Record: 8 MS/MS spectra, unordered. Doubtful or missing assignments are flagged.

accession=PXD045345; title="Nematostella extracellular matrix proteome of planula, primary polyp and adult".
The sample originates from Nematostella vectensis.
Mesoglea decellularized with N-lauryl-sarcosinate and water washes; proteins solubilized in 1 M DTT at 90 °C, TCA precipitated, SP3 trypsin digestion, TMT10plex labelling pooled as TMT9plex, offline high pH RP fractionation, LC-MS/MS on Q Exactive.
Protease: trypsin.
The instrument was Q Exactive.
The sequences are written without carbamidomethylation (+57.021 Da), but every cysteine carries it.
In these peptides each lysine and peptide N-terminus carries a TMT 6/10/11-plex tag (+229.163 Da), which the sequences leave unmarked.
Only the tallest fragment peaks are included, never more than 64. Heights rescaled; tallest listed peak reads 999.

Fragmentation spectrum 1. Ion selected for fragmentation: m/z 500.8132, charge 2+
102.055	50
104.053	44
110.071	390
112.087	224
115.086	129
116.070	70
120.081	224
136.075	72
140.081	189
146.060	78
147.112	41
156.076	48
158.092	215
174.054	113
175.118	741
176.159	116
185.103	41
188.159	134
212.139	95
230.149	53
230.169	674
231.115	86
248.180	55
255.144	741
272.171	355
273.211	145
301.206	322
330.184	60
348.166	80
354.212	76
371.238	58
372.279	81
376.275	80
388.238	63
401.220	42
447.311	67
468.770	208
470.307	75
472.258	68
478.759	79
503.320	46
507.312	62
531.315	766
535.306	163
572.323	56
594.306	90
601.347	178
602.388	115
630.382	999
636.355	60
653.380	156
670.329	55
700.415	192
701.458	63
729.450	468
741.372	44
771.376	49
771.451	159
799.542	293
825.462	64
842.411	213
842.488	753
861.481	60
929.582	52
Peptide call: AVMVVPR
Confidence: 95%
Error: +1.6 ppm
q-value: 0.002
Protein: Dynein axonemal heavy chain 7 (NEMVEDRAFT_v1g161999, A7RRR2)
Stretches of unproven order: none
Fragment assignments:
102.055	50	?
104.053	44	Imm-M
110.071	390	?
112.087	224	Imm-R-NH3
115.086	129	?
116.070	70	?
120.081	224	?
136.075	72	?
140.081	189	?
146.060	78	?
147.112	41	?
156.076	48	?
158.092	215	y1-NH3
174.054	113	?
175.118	741	y1
176.159	116	?
185.103	41	?
188.159	134	?
212.139	95	?
230.149	53	?
230.169	674	tag ion
231.115	86	VM internal
248.180	55	?
255.144	741	y2-NH3
272.171	355	y2
273.211	145	a1
301.206	322	b1
330.184	60	VMV internal
348.166	80	?
354.212	76	y3-NH3
371.238	58	y3
372.279	81	a2
376.275	80	?
388.238	63	?
401.220	42	?
447.311	67	?
468.770	208	?
470.307	75	y4
472.258	68	?
478.759	79	?
503.320	46	a3
507.312	62	?
531.315	766	b3
535.306	163	?
572.323	56	?
594.306	90	?
601.347	178	y5
602.388	115	a4
630.382	999	b4
636.355	60	?
653.380	156	?
670.329	55	?
700.415	192	y6
701.458	63	a5
729.450	468	b5
741.372	44	?
771.376	49	?
771.451	159	?
799.542	293	?
825.462	64	?
842.411	213	?
842.488	753	?
861.481	60	?
929.582	52	?

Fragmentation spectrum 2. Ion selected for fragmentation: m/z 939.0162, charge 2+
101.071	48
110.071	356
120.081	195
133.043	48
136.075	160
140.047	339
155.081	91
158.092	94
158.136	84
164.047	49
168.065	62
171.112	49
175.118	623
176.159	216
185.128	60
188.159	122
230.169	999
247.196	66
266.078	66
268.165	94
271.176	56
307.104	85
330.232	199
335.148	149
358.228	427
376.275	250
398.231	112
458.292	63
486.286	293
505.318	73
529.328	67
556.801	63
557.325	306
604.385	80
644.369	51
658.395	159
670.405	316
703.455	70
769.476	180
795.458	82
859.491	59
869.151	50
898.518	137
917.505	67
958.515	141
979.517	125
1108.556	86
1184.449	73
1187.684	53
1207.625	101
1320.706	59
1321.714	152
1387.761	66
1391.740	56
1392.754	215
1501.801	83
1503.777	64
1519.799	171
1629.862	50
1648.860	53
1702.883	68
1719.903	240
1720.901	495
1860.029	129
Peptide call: QQALVETSFGLDALR
Confidence: 95%
Error: -4.2 ppm
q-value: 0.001
Stretches of unproven order: T7-F9, G10-L14
Fragment assignments:
101.071	48	Imm-Q
110.071	356	?
120.081	195	Imm-F
133.043	48	?
136.075	160	?
140.047	339	?
155.081	91	?
158.092	94	y1-NH3
158.136	84	?
164.047	49	?
168.065	62	?
171.112	49	?
175.118	623	y1
176.159	216	?
185.128	60	?
188.159	122	?
230.169	999	tag ion
247.196	66	?
266.078	66	?
268.165	94	?
271.176	56	y2-NH3
307.104	85	?
330.232	199	a1
335.148	149	?
358.228	427	b1
376.275	250	?
398.231	112	?
458.292	63	a2
486.286	293	b2
505.318	73	?
529.328	67	a3
556.801	63	?
557.325	306	b3
604.385	80	?
644.369	51	y6
658.395	159	?
670.405	316	b4
703.455	70	?
769.476	180	b5
795.458	82	?
859.491	59	?
869.151	50	?
898.518	137	b6
917.505	67	?
958.515	141	?
979.517	125	y9
1108.556	86	y10
1184.449	73	?
1187.684	53	?
1207.625	101	y11
1320.706	59	y12
1321.714	152	?
1387.761	66	?
1391.740	56	y13
1392.754	215	?
1501.801	83	?
1503.777	64	?
1519.799	171	y14
1629.862	50	?
1648.860	53	?
1702.883	68	?
1719.903	240	?
1720.901	495	?
1860.029	129	?

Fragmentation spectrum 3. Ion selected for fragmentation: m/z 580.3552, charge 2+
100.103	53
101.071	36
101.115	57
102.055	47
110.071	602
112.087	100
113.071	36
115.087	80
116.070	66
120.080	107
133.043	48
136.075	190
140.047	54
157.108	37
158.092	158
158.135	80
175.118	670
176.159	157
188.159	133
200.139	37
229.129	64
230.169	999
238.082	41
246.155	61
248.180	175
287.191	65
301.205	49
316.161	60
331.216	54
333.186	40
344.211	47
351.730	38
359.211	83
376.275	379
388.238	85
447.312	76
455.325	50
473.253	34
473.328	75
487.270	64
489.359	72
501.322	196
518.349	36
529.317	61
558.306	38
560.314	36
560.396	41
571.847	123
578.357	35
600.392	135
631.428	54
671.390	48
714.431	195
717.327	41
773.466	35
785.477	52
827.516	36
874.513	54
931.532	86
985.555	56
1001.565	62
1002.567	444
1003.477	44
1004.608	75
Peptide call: GTLVNISAR
Confidence: 95%
Error: +3.0 ppm
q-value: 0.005
Protein: C-factor (NEMVEDRAFT_v1g95288, A7RW42)
Stretches of unproven order: none
Fragment assignments:
100.103	53	?
101.071	36	?
101.115	57	?
102.055	47	?
110.071	602	?
112.087	100	Imm-R-NH3
113.071	36	?
115.087	80	?
116.070	66	?
120.080	107	?
133.043	48	?
136.075	190	?
140.047	54	?
157.108	37	y1-H2O
158.092	158	y1-NH3
158.135	80	?
175.118	670	y1
176.159	157	?
188.159	133	?
200.139	37	?
229.129	64	y2-NH3
230.169	999	tag ion
238.082	41	?
246.155	61	y2
248.180	175	?
287.191	65	b1
301.205	49	?
316.161	60	y3-NH3
331.216	54	?
333.186	40	y3
344.211	47	?
351.730	38	?
359.211	83	?
376.275	379	?
388.238	85	b2
447.312	76	?
455.325	50	?
473.253	34	?
473.328	75	a3
487.270	64	?
489.359	72	?
501.322	196	b3
518.349	36	?
529.317	61	?
558.306	38	?
560.314	36	y5
560.396	41	?
571.847	123	?
578.357	35	?
600.392	135	b4
631.428	54	?
671.390	48	?
714.431	195	b5
717.327	41	?
773.466	35	?
785.477	52	?
827.516	36	b6
874.513	54	?
931.532	86	?
985.555	56	?
1001.565	62	?
1002.567	444	?
1003.477	44	?
1004.608	75	?

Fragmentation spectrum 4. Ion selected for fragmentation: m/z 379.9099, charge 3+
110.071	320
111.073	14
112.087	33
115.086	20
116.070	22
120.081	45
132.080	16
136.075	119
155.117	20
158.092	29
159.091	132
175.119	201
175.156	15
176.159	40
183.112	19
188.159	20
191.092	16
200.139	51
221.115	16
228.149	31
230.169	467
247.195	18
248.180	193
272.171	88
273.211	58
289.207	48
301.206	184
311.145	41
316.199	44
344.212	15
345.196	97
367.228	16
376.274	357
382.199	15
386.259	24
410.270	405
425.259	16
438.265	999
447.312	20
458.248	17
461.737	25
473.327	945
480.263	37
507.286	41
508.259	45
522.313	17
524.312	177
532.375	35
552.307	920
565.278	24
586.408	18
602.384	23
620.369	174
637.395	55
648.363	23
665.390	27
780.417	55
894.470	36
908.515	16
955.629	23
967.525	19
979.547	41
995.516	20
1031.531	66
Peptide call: none found

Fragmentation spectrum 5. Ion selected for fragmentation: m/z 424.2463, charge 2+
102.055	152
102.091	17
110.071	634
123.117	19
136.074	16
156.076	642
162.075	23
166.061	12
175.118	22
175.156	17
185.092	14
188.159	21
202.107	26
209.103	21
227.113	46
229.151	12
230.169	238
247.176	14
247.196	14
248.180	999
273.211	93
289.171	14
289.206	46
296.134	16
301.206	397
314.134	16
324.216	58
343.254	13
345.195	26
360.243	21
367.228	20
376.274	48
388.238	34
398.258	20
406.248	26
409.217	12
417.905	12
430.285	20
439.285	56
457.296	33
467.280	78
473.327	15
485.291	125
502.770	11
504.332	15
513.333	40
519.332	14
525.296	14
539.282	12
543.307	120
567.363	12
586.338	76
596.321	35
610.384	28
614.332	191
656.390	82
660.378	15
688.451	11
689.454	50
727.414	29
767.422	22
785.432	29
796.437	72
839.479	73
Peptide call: unknown

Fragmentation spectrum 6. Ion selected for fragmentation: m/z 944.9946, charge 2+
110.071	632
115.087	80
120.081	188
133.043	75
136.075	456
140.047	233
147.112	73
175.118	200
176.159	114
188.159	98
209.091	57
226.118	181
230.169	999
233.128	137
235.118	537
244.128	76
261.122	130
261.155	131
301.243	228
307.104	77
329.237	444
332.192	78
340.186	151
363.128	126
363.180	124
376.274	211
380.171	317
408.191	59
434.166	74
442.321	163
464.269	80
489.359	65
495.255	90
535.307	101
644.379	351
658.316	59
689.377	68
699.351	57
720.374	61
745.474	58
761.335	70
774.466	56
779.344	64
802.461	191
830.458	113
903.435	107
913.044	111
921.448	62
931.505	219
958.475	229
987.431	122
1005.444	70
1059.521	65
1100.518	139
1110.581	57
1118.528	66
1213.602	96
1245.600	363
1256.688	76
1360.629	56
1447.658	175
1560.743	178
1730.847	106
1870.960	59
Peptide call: not identified

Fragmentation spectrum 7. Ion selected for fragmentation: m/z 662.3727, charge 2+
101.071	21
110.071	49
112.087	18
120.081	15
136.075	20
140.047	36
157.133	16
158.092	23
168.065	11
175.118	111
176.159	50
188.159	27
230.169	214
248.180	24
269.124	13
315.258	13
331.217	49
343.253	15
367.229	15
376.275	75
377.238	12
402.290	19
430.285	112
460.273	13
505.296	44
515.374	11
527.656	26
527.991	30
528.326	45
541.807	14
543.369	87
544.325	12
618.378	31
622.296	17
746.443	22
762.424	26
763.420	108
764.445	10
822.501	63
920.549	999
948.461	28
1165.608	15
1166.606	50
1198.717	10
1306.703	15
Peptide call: LNSASMDK
Confidence: 30%
Fragment assignments:
101.071	21	?
110.071	49	?
112.087	18	?
120.081	15	?
136.075	20	?
140.047	36	?
157.133	16	?
158.092	23	?
168.065	11	?
175.118	111	?
176.159	50	?
188.159	27	?
230.169	214	tag ion
248.180	24	?
269.124	13	?
315.258	13	a1
331.217	49	?
343.253	15	b1
367.229	15	?
376.275	75	y1
377.238	12	?
402.290	19	?
430.285	112	?
460.273	13	?
505.296	44	?
515.374	11	?
527.656	26	?
527.991	30	?
528.326	45	?
541.807	14	?
543.369	87	?
544.325	12	b3
618.378	31	?
622.296	17	?
746.443	22	?
762.424	26	?
763.420	108	?
764.445	10	?
822.501	63	?
920.549	999	?
948.461	28	b7
1165.608	15	?
1166.606	50	?
1198.717	10	?
1306.703	15	?

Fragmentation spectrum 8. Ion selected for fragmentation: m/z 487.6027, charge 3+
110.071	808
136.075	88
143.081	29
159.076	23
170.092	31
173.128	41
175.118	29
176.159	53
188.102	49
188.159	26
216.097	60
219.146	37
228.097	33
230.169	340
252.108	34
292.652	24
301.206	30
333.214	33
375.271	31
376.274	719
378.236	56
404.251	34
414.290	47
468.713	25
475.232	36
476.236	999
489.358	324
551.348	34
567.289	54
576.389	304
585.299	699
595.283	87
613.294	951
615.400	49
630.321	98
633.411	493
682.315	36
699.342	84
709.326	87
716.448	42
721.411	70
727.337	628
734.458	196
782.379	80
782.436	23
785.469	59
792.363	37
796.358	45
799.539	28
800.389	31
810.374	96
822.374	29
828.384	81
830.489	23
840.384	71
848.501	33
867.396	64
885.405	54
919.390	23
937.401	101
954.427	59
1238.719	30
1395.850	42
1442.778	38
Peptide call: MDHNTGSLK
Confidence: 99%
Error: +0.3 ppm
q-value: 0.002
Protein: Ferroptosis suppressor protein 1 (NEMVEDRAFT_v1g162458, A7RTD8)
Stretches of unproven order: M1-D2
Fragment assignments:
110.071	808	Imm-H
136.075	88	?
143.081	29	?
159.076	23	TG internal
170.092	31	?
173.128	41	?
175.118	29	?
176.159	53	?
188.102	49	NT-CO internal
188.159	26	?
216.097	60	NT internal
219.146	37	?
228.097	33	?
230.169	340	tag ion
252.108	34	HN internal
292.652	24	?
301.206	30	?
333.214	33	a1
375.271	31	?
376.274	719	y1
378.236	56	?
404.251	34	?
414.290	47	?
468.713	25	?
475.232	36	?
476.236	999	b2
489.358	324	y2
551.348	34	?
567.289	54	?
576.389	304	y3
585.299	699	a3
595.283	87	b3-H2O
613.294	951	b3
615.400	49	y4-H2O
630.321	98	?
633.411	493	y4
682.315	36	?
699.342	84	a4
709.326	87	b4-H2O
716.448	42	y5-H2O
721.411	70	?
727.337	628	b4
734.458	196	y5
782.379	80	?
782.436	23	?
785.469	59	?
792.363	37	?
796.358	45	?
799.539	28	?
800.389	31	a5
810.374	96	b5-H2O
822.374	29	?
828.384	81	b5
830.489	23	y6-H2O
840.384	71	?
848.501	33	y6
867.396	64	b6-H2O
885.405	54	b6
919.390	23	?
937.401	101	?
954.427	59	b7-H2O
1238.719	30	?
1395.850	42	?
1442.778	38	?